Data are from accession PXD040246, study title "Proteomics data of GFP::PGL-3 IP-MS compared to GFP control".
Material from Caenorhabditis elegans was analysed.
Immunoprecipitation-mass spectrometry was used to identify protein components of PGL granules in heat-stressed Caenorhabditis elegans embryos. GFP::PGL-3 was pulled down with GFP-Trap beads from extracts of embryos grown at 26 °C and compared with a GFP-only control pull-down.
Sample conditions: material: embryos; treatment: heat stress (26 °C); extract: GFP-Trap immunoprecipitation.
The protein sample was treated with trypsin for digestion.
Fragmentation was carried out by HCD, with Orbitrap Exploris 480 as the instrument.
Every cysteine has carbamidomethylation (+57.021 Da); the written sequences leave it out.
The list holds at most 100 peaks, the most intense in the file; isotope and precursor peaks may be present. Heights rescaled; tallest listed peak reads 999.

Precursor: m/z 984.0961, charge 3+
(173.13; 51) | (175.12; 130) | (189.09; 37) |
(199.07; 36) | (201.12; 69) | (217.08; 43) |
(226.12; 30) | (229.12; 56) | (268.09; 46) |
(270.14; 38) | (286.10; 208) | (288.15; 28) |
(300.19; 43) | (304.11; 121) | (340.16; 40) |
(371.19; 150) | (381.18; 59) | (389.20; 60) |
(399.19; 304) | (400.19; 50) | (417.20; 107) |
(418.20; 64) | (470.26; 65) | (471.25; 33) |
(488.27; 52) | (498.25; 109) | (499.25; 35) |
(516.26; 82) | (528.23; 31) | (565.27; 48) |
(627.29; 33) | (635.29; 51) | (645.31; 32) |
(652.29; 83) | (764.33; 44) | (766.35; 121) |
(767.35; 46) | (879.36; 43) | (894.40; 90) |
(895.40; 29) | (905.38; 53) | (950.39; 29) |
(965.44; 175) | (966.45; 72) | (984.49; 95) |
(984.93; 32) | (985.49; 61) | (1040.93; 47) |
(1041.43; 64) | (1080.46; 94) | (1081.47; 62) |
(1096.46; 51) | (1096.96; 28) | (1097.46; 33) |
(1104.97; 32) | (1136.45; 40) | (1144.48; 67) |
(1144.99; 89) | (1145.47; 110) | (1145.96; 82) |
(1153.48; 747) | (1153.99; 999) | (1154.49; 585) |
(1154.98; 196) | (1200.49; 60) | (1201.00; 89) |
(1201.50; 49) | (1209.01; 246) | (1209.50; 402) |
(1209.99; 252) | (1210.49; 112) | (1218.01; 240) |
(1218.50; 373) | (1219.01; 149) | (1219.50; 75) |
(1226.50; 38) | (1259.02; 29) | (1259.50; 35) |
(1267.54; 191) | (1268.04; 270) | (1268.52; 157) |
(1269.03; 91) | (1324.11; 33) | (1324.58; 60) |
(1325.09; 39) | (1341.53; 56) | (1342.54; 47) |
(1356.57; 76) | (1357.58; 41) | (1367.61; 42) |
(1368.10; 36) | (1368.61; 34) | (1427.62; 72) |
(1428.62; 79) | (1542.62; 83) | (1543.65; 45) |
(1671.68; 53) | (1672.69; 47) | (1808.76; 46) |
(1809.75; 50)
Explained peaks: y1 175.12 | y4 565.27 | y5 652.29 | y6 766.35 | y7 894.40 | y8 965.44 | y9 1080.46 | y10 1209.50 | y11 1356.57 | y12 1427.62 | y13 1542.62 | y14 1671.68 | y15 1808.76 | y18^2 1040.93 | y19^2 1104.97 | y20^2 1153.48 | y21^2 1218.01 | y22^2 1267.54 | y23^2 1324.11 | y24^2 1367.61 | b2 217.08 | b3 304.11 | b4 417.20 | b5 516.26 | b6 645.31 | y3-H2O 400.19 | y5-NH3 635.29 | y19-NH3^2 1096.46 | y20-H2O^2 1144.48 | y21-H2O^2 1209.01 | b2-H2O 199.07 | b3-H2O 286.10 | b4-H2O 399.19 | b5-H2O 498.25 | b6-H2O 627.29 | a2 189.09 | a4 389.20 | a5 488.27 | internal-SL-CO 173.13 | internal-SL 201.12 | internal-PQ 226.12 | internal-VE 229.12 | internal-SSL-H2O 270.14 | internal-SSL 288.15 | internal-SLV 300.19 | internal-PQN 340.16 | b4+i 418.20 | y6+i 767.35 | y7+i 895.40 | y18^2+i 1041.43 | y9+i 1081.47 | y19-NH3^2+i 1096.96 | y19-NH3^2+2i 1097.46 | y20^2+i 1153.99 | y20^2+2i 1154.49 | y21^2+i 1218.50 | y21^2+2i 1219.01 | y21^2+3i 1219.50 | y22^2+i 1268.04 | y11+i 1357.58 | y12+i 1428.62 | y14+i 1672.69 | y15+i 1809.75
First choice: ESSLVEPQNSAHEDAFEDAQNSFQDR
Match confidence: 99%
Modified residues: none; Calculated monoisotopic mass: 2949.2649 Da; Error: +0.5 ppm; Matched intensity: 75%; Source protein: HoloCentric chromosome binding Protein (hcp-1, O76447); Protein's organism: Caenorhabditis elegans